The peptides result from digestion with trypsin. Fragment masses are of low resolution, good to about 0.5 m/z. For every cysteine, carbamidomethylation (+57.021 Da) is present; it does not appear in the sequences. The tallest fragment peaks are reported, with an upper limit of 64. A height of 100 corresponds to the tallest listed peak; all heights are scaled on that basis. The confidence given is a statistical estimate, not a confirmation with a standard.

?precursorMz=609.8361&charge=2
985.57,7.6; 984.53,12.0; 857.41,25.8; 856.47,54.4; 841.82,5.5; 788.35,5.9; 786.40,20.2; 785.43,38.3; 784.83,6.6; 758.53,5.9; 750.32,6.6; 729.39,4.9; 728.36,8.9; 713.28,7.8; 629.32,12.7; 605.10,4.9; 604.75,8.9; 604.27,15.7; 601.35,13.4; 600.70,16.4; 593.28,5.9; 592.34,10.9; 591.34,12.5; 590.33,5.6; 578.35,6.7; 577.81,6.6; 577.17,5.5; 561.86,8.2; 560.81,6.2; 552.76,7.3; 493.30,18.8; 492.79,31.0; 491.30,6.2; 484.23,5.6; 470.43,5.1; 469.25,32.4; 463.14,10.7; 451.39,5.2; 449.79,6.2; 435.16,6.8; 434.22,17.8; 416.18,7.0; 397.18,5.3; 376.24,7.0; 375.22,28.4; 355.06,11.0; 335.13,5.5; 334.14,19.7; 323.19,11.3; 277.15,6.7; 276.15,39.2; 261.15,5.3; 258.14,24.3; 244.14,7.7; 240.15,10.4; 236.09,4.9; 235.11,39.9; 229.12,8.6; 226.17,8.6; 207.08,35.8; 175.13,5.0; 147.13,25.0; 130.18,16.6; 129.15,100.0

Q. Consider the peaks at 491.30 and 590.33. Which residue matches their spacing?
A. For a gap of 99.03, the match is valine (V), with residue mass 99.07.

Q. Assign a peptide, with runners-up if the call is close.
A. SFKAGVCPPKK
Confidence: 99%

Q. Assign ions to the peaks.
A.
147.13  y1
469.25  y4
629.32  y5
728.36  y6
785.43  y7
856.47  y8
984.53  y9
492.79  y9++
235.11  b2
434.22  b4
491.30  b5
590.33  b6
750.32  b7
129.15  y1-H2O
258.14  y2-NH3
451.39  y4-H2O
416.18  b4-H2O
207.08  a2
600.70  precursor-H2O++
435.16  b4 M+1
470.43  y4 M+1
729.39  y6 M+1
786.40  y7 M+1
857.41  y8 M+1
985.57  y9 M+1